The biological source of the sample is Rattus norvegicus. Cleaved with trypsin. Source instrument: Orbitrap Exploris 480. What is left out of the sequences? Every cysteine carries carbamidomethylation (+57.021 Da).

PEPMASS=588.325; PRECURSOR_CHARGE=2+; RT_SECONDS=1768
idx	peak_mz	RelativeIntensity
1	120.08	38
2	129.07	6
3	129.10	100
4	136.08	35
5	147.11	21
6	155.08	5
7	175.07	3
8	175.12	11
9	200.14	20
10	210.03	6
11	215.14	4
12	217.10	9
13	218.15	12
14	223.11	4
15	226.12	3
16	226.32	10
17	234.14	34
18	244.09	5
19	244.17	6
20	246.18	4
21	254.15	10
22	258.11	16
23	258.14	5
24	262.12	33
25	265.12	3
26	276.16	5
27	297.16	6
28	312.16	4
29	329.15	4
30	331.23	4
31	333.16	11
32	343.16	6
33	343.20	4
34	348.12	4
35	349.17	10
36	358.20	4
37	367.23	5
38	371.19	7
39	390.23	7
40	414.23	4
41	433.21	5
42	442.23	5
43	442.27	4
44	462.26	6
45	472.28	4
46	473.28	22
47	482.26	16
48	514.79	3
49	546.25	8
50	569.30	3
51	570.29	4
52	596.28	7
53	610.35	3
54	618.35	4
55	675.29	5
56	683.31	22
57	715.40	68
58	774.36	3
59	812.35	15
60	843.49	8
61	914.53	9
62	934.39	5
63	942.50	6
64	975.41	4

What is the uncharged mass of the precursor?
Evaluating 2 × (m/z − 1.00728) gives 1174.635 Da.

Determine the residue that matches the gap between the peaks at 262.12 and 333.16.
It works out to 71.04, which fits alanine (A) (residue mass 71.04).

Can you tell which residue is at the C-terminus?
Lysine, written K.

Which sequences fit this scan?
  FNAKPGVIDSK 99%

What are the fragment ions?
120.08 immonium F, 129.10 y1-H2O+, 147.11 y1+, 234.14 y2+, 254.15 int. PGV, 262.12 b2+, 333.16 b3+, 349.17 y3+, 358.20 y7++, 367.23 int. PGVI, 462.26 y4+, 482.26 int. PGVID, 514.79 y10++, 569.30 int. PGVIDS, 618.35 y6+, 715.40 y7+, 843.49 y8+, 914.53 y9+, 942.50 b9+
Another precursor seems to contribute: DSYESYGNSR (2+, m/z 589.24): 175.12 y1+, 433.21 y4+, 596.28 y5+, 683.31 y6+, 812.35 y7+, 975.41 y8+